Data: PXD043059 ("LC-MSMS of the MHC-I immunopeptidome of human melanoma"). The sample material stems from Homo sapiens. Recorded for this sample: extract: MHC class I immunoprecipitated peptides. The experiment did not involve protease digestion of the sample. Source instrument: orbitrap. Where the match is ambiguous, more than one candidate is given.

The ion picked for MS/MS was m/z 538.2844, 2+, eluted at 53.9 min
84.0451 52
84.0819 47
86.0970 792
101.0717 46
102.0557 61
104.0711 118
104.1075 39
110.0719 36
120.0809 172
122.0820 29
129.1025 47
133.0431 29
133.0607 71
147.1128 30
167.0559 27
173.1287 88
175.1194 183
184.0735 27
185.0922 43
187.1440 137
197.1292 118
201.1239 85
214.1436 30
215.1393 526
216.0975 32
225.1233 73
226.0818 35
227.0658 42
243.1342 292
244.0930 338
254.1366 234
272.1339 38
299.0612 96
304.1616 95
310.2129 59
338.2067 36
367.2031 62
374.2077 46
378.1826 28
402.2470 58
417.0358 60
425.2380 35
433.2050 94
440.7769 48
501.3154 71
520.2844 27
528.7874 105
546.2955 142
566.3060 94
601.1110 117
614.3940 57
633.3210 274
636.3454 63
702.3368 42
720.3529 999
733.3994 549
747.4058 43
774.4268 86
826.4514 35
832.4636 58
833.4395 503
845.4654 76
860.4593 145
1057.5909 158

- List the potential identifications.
  ELISSIEER
Assignment confidence: near certain

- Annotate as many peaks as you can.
  y1 at 175.1194, y2 at 304.1616, y3 at 433.2050, y5 at 633.3210, y6 at 720.3529, y7 at 833.4395, b2 at 243.1342, y6-18 at 702.3368, b2-18 at 225.1233, b3-18 at 338.2067, b4-18 at 425.2380, a1 at 102.0557, a2 at 215.1393, internal IS-28 at 173.1287, internal IS at 201.1239, imm. E-18 at 84.0451, imm. L/I at 86.0970

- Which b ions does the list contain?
  b2.